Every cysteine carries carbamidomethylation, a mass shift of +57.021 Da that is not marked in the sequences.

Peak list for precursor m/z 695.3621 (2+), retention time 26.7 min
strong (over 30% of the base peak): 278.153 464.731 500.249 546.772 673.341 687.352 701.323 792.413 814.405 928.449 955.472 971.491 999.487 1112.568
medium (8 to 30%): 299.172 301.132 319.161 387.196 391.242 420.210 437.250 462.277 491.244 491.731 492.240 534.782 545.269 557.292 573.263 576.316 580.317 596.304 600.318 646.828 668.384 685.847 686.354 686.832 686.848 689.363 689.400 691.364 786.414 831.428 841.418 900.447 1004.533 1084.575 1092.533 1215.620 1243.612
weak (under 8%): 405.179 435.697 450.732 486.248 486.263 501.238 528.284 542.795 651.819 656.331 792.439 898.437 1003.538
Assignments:
278.153	y2
391.242	y3
462.277	y4
576.316	y5
689.400	y6
1003.538	y9
580.317	y10 2+
387.196	b3
573.263	b5
701.323	b6
814.405	b7
928.449	b8
464.731	b8 2+
999.487	b9
500.249	b9 2+
1112.568	b10
1243.612	b11
491.244	b9-H2O 2+
491.731	b9-NH3 2+
545.269	a5
786.414	a7
971.491	a9
1084.575	a10
1215.620	a11
686.354	parent-H2O 2+
686.848	parent-NH3 2+
299.172	int(LNA)
687.352	parent-NH3 2+ isotope
Sequences that fit:
1. TERGEQLNALMK (confidence 99%)
PTMs: none
Chemical formula: C57H100N18O20S
Monoisotopic mass: 1388.7082 Da
Bond coverage: 9 of 11
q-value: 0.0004
Stretches of unproven order: T1-E2, G4-E5

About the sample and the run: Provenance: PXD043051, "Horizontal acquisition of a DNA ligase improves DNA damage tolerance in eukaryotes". Organism(s): Adineta vaga. Conditions of this sample: material: whole animal soluble protein extract. Protease used: trypsin. Run on timsTOF Pro.